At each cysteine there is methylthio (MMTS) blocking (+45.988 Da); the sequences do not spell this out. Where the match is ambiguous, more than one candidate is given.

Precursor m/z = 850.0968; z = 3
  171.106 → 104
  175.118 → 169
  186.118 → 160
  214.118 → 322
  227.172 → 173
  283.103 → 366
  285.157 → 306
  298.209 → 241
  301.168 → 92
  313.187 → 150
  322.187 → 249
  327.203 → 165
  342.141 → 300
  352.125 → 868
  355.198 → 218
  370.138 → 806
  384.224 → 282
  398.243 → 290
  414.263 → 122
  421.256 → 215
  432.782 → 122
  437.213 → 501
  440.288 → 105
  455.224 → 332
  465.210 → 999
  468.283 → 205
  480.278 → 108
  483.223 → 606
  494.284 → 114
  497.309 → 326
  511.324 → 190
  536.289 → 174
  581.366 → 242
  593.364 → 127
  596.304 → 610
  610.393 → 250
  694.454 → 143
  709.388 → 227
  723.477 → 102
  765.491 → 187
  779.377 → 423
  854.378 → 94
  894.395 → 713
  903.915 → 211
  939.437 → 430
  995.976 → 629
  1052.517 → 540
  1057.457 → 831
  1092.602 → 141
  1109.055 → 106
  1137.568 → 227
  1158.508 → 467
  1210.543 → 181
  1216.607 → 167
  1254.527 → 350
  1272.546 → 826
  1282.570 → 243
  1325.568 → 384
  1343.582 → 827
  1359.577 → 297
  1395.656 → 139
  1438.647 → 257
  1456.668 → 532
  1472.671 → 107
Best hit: [Gln->pyro-Glu]-QGNSILLAVNVLANTYDNEDVFR [almost certain]
Error: +3.2 ppm
Explained intensity: 65%
Neutral mass: 2547.269 Da
Order not fixed by the main ion series: Q1-N3, A8-V11, N18-E19
Explained peaks:
465.21: b(5)-18
352.13: b(4)-18
1057.46: y(8)
1343.58: y(11)
1272.55: y(10)
370.14: b(4)
894.40: y(7)
596.30: b(6)
483.22: b(5)
1456.67: y(12)
1158.51: y(9)
779.38: y(6)
1325.57: y(11)-18
283.10: b(3)
1254.53: y(10)-18
455.22: a(5)
214.12: VN internal
285.16: AVN internal
342.14: a(4)
398.24: LAVN internal
384.22: AVNV internal
1438.65: y(12)-18
322.19: y(2)
709.39: b(7)
421.26: y(3)
536.29: y(4)
175.12: y(1)
327.20: NVL internal
313.19: VNV internal
1092.60: b(11)

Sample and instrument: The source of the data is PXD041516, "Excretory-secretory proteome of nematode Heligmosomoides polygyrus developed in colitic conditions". Sample species: Heligmosomoides polygyrus bakeri. The study compares the excretory-secretory proteins of Heligmosomoides polygyrus bakeri fourth-stage larvae, males and females, that developed in mice with dextran sulphate sodium-induced colitis or in untreated control mice. Larvae were collected six days after infection, cultured by sex, and their secreted proteins identified by LC-MS/MS. Recorded for this sample: material: excretory-secretory products; time: L4 stage (6 days post infection). Proteins were proteolysed with trypsin. The experiment used LTQ Orbitrap Elite as its mass spectrometer.